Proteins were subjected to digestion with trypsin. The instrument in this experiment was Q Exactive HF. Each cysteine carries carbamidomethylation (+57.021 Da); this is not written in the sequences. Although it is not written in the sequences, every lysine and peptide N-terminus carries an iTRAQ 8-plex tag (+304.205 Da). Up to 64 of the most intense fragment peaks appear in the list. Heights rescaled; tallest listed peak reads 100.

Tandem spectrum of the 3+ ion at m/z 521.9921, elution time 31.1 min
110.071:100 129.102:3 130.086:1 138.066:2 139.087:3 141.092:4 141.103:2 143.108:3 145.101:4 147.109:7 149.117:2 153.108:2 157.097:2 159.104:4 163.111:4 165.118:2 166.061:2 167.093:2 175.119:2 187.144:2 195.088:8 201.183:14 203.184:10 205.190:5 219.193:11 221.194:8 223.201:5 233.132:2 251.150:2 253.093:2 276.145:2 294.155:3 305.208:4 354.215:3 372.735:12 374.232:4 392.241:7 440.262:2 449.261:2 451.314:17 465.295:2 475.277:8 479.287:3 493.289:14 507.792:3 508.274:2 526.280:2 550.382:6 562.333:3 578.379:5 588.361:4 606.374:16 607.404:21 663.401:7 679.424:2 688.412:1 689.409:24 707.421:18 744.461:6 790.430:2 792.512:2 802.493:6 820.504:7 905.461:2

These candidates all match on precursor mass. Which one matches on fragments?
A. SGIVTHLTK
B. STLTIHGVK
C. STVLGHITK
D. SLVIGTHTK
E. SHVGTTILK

Chosen: B (STLTIHGVK).

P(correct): 0.99
Interpreted peaks: y1 = 451.314, y2 = 550.382, y3 = 607.404, y4 = 744.461, y4^2 = 372.735, b1 = 392.241, b2 = 493.289, b3 = 606.374, b4 = 707.421, b5 = 820.504, b6^2 = 479.287, b7^2 = 507.792, b2-18 = 475.277, b3-18 = 588.361, b4-18 = 689.409, b5-18 = 802.493, a2 = 465.295, a3 = 578.379, a4 = 679.424, a5 = 792.512, int(GV-28) = 129.102, int(GV) = 157.097, int(HG-28) = 167.093, int(HG) = 195.088, int(IH) = 251.150, int(HGV) = 294.155, immonium H = 110.071, whole tag = 305.208